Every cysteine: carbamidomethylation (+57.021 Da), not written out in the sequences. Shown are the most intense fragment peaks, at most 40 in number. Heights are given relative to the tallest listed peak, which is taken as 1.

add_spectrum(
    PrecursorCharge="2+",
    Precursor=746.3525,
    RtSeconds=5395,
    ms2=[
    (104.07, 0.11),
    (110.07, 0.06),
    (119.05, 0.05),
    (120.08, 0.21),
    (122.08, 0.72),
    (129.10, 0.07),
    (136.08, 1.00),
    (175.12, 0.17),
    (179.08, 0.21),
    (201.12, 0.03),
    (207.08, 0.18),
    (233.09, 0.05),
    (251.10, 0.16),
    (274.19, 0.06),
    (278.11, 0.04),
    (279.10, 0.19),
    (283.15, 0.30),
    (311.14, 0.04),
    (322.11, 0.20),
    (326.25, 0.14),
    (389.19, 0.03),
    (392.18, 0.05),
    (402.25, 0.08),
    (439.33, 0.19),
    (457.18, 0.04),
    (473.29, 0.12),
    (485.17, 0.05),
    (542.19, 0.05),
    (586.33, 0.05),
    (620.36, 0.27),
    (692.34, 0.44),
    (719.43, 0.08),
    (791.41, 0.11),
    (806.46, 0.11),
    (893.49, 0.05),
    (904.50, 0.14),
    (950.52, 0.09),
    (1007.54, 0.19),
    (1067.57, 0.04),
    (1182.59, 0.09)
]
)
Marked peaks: 175.12 (y1 +R) | 274.19 (y2 +V) | 402.25 (y3 +Q) | 473.29 (y4 +A) | 620.36 (y5 +F) | 719.43 (y6 +V) | 806.46 (y7 +S) | 893.49 (y8 +S) | 950.52 (y9 +G) | 1007.54 (y10 +G) | 207.08 (b1 +[+43.0058]-Y) | 322.11 (b2 +D) | 485.17 (b3 +Y) | 542.19 (b4 +G) | 179.08 (a1) | 457.18 (a3) | 251.10 (DY-CO internal) | 278.11 (YGG internal) | 279.10 (DY internal) | 120.08 (imm(F)) | 136.08 (imm(Y))
Proposed peptides:
1. [+43.0058]-YDYGGSSVFAQVR, strong
Modifications: carbamylation on the N-terminus; Calculated monoisotopic mass: 1490.6790 Da; Precursor error: +7.7 ppm; Backbone bonds with an ion: 12 of 12; Measured neutral mass: 1490.690 Da

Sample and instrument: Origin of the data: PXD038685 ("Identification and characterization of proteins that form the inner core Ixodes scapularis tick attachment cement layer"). Organisms in this study: Ixodes scapularis and Oryctolagus cuniculus. The sample: extract: urea protein extract, trypsin digest. The protease here was trypsin. Analysis was carried out on Q Exactive HF.